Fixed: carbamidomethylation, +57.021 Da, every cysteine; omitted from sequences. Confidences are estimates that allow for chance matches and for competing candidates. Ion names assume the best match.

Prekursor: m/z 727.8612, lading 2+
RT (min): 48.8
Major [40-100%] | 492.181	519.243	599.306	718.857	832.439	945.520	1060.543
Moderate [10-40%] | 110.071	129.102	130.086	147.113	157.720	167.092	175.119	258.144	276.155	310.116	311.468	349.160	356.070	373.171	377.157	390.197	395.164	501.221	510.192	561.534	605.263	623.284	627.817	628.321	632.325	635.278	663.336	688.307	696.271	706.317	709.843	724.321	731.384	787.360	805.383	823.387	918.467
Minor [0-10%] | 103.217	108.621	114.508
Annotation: 147.113 = y1 +K; 276.155 = y2 +E; 390.197 = y3 +N; 519.243 = y4 +E; 632.325 = y5 +I; 731.384 = y6 +V; 832.439 = y7 +T; 945.520 = y8 +L; 1060.543 = y9 +D; 599.306 = y10^2 +H; 627.817 = y11^2 +G; 663.336 = y12^2 +A; 395.164 = b4; 510.192 = b5 +D; 623.284 = b6 +L; 724.321 = b7 +T; 823.387 = b8 +V; 129.102 = y1-H2O; 130.086 = y1-NH3; 258.144 = y2-H2O; 373.171 = y3-NH3; 501.221 = y4-H2O; 377.157 = b4-H2O; 492.181 = b5-H2O; 605.263 = b6-H2O; 706.317 = b7-H2O; 805.383 = b8-H2O; 918.467 = b9-H2O; 718.857 = prec-H2O^2; 110.071 = immonium H; 628.321 = y11^2 13C
Candidate: EAGHDLTVIENEK (0.99)
Formula: C61H99N17O24
Mass error: +2.0 ppm
Species: Bacillus atrophaeus

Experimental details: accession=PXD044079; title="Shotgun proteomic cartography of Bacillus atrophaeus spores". Sample source (organism): Bacillus atrophaeus ATCC 9372. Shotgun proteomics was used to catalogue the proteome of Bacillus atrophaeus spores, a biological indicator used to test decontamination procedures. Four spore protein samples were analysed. Conditions of this sample: strain: ATCC 9372; material: spores; extract: SDS-PAGE single band, trypsin digest. Enzyme: trypsin. Acquisition instrument: Q Exactive HF.